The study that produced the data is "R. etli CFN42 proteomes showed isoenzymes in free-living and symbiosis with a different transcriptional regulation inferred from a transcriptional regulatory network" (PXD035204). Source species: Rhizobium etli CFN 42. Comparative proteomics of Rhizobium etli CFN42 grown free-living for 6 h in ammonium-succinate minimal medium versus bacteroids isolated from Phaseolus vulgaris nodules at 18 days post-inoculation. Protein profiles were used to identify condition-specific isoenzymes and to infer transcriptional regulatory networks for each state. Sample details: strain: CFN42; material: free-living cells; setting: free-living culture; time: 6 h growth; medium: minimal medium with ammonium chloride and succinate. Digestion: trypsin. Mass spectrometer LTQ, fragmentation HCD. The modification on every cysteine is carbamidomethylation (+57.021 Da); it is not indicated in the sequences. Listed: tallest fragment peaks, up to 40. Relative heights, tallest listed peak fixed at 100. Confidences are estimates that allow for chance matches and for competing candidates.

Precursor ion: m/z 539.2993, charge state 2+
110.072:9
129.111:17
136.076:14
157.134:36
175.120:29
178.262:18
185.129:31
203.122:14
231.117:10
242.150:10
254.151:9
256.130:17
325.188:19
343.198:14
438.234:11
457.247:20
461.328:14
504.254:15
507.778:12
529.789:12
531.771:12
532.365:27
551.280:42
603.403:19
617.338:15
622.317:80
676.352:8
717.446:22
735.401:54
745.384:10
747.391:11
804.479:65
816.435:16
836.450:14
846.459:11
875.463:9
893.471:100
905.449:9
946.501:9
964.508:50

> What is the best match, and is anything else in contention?
1) IAGTLASTTSR 99%

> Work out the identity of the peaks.
a2 at 157.134 | y1 at 175.120 | b2 at 185.129 | b3 at 242.150 | b4-H2O at 325.188 | b4 at 343.198 | y9-H2O(2+) at 438.234 | y5 at 551.280 | y6 at 622.317 | y7 at 735.401 | y8 at 836.450 | y9-H2O at 875.463 | y9 at 893.471 | y10-H2O at 946.501 | y10 at 964.508

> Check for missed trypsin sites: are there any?
Zero.